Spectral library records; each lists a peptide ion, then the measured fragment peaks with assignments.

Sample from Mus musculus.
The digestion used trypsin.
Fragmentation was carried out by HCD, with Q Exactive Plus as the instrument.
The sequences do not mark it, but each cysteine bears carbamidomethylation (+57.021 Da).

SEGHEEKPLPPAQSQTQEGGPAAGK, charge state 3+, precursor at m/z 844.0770
183.148 11
186.123 4 y2-H2O
204.134 25 y2
253.130 8
275.171 16 y3
383.166 5 a4
394.209 10 internal-PPAQ
411.162 16 b4
443.261 16 y5
447.701 16 b8++
496.226 5
500.284 4 y6
538.773 18
540.204 24 b5
552.768 11 b10++
553.268 14 b10++ 13C
557.308 26 y7
601.800 4
609.296 4 internal-PPAQSQ
621.295 4 y13-NH3++
622.816 5
636.813 10 b12++
669.244 26 b6
686.356 15
688.400 9
700.848 19 b13++
714.347 4
715.841 4
730.348 4
744.358 5 b14++
744.860 5 b14++ 13C
753.368 15 y16-H2O++
753.863 17 y16-NH3++
762.375 100 y16++
791.401 9
797.347 23 b7
799.373 4 b15-H2O++
808.388 4 b15++
808.886 5 b15++ 13C
814.408 11 y9
838.401 14 p-NH3+++
859.413 5
894.393 9 b8
915.454 32 y10
967.450 3
979.482 9 a9
989.468 4 b9-H2O
1007.476 75 b9
1026.497 5
1043.506 13 y11
1044.488 14 b20++
1060.529 4 y21++
1130.543 35 y12
1250.609 4
1258.600 5 y13
1272.617 4 b12
1329.630 9 y14
1346.677 4
1400.663 4 b13
1408.697 4
1409.680 4 y15-NH3
1426.689 29 y15
1428.709 4
1523.745 11 y16
Posterior probability: 99%

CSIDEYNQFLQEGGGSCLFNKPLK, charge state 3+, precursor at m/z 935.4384
201.087 6
201.122 3
220.074 7 a2
229.118 2
230.059 4 b2-H2O
245.077 3
248.069 8 b2
265.118 4
269.149 2
293.112 7
303.176 4
343.142 7 b3-H2O
350.134 2
357.249 8 y3
361.152 3 b3
364.149 5
426.198 2
444.206 3
454.193 2
465.161 4
476.178 4 b4
485.343 3 y4
489.279 6
490.274 3
588.348 2
607.266 2
639.334 3 y12++
704.252 2
722.262 4
723.267 4
735.413 6
736.421 7
746.453 4 y6
759.875 3
768.381 2
790.335 4
797.312 3
807.354 3
808.349 3
818.338 3
836.346 3
898.458 4
1015.565 3
1019.527 5
1032.582 57
1033.584 100
1100.542 3 y19++
1146.666 3
1202.681 2
1203.692 8
1220.638 3 y11
1222.579 4 y21++
1277.666 12 y12
1279.645 3
1318.700 2
1351.625 2
1375.738 10
1376.747 10
1406.707 9 y13
1504.771 3
1517.744 5 y14-NH3
1534.780 6 y14
1647.839 3 y15
1648.853 4 y15 13C
Posterior probability: 99%

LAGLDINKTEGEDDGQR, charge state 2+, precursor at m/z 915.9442
126.055 11
129.102 33
132.366 6
136.075 10
136.524 5
138.054 26
147.112 7
157.133 10 a2
168.065 7
173.129 7
175.119 32 y1
185.128 27 b2
186.075 7
188.322 5
201.123 11
204.087 41
228.134 5 internal-IN
229.118 7 internal-LD
242.148 43 b3
245.077 6 internal-ED
253.190 6
286.138 14 internal-GLD
289.162 12
292.129 23
294.178 19
316.151 8
327.238 13
357.174 26 internal-AGLD
360.198 89 y3
371.229 7
392.146 7
398.800 5
433.170 6
442.266 12 a5
470.261 45 b5
472.249 7
475.221 42 y4
590.252 12 y5
615.280 44
776.316 55 y7
785.412 58
795.365 9 y14++
823.883 40 y15++
859.398 38 y16++
897.391 12
898.409 12
905.358 34 y8
906.935 12 p-H2O++
907.435 47 p-NH3++
907.923 23
955.514 10
988.399 7 y9-H2O
1006.400 100 y9
1134.497 50 y10
1216.535 8
1226.500 23
1231.516 11 y11-NH3
1248.544 86 y11
1267.666 49
1299.575 8
1361.626 26 y12
1426.657 8
1476.658 28 y13
1670.842 7
Posterior probability: 99%

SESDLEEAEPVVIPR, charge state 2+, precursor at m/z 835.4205
120.081 16
129.102 20
130.086 11
136.075 15
143.117 23
147.112 12
155.081 8
171.112 41
175.118 18 y1
183.148 8
187.143 8
189.086 18 a2
199.071 7 b2-H2O
201.087 13 internal-EA
201.122 10
204.133 13
215.138 7 internal-LE-CO
217.081 31 b2
228.133 7
243.133 9 internal-LE
249.122 11
255.144 6 y2-NH3
272.172 36 y2
276.155 6
286.152 7
300.154 20
335.170 7
367.196 16
385.255 25 y3
401.129 12 b4-H2O
419.140 20 b4
434.238 6
484.323 6 y4
504.230 7 a5
514.212 8 b5-H2O
532.222 9 b5
534.237 11
598.363 8
643.253 8 b6-H2O
645.269 7
663.278 14
680.443 100 y6
696.351 6
701.844 7
778.883 20
794.319 21
809.485 31 y7
880.524 45 y8
907.404 11
947.452 7
1009.565 49 y9
1018.499 8
1021.448 17
1104.521 14
1105.516 20
1122.492 17
1138.607 48 y10
1172.490 6
1204.595 6
1223.544 24
1251.688 12 y11
1370.610 14
1453.739 7 y13
1459.704 14
Posterior probability: 99%

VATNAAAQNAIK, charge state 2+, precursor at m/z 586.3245
84.045 27 imm Q-NH3
84.081 50 imm K-NH3
86.097 61 imm L/I
101.071 27 imm Q
102.055 15
110.071 40
119.082 48
129.102 91 y1-H2O
130.086 33 y1-NH3
136.076 23
143.118 52 a2
147.113 86 y1
171.113 63 b2
173.092 15 internal-AT
173.128 10
175.119 28
180.102 12
186.087 18 internal-NA
195.076 16
216.097 37 internal-TN
225.098 11
226.118 14
226.154 12
230.113 39
242.186 10 y2-H2O
244.165 42 a3
260.197 68 y2
269.124 13 internal-ATN-H2O
272.159 14 b3
287.135 31 internal-ATN
299.139 48
313.150 19
327.133 61
341.182 10
352.162 14
358.171 20 internal-ATNA
369.177 13 b4-NH3
385.181 13 internal-AAQN
421.220 10
423.265 11
440.216 11 b5-NH3
445.277 19 y4
456.221 14
457.241 11 b5
499.288 20
527.786 10 y11-H2O++
556.311 11 y5-NH3
573.335 22 y5
578.303 16
629.337 13
644.371 80 y6
685.349 12
686.415 23
715.409 100 y7
744.364 20
786.446 58 y8
843.429 18
900.489 33 y9
910.460 10
911.461 18
930.464 12
1001.533 30 y10
1072.565 10 y11
1105.570 16
Posterior probability: 99%

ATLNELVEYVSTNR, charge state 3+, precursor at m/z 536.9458
119.049 5
120.081 54
123.080 5
129.102 14
130.086 7
136.076 77 imm Y
145.097 5 a2
147.113 11
149.045 6
155.081 3 b2-H2O
157.134 5
159.092 5
166.086 8
167.055 8
173.092 7 b2
173.129 10
175.119 20 y1
185.165 5 internal-LV-CO
199.180 7
201.123 8 internal-VE-CO
213.159 6 internal-LV
215.138 5 internal-TL
228.134 6 internal-LN
229.118 6 internal-VE
235.143 9
239.114 4
244.092 9 internal-NE
244.166 5
249.098 4
265.118 5
268.165 6 b3-H2O
272.134 6 y2-NH3
281.051 6
283.103 7
288.203 3
289.160 4 y2
299.061 39
301.129 5
327.129 7
357.177 13 internal-LNE
390.209 12 y3
398.129 9
412.217 5
415.036 9
421.219 3
430.172 7
439.227 3
477.241 100 y4
512.235 5 b5-NH3
529.256 8 b5
570.272 6
576.309 41 y5
616.337 6
625.323 5 b6-NH3
739.372 34 y6
783.338 3
811.337 12
850.408 6 y7-H2O
853.437 5 b8-NH3
868.413 25 y7
870.443 5 b8
940.377 7
967.491 6 y8
1023.559 3
Posterior probability: 99%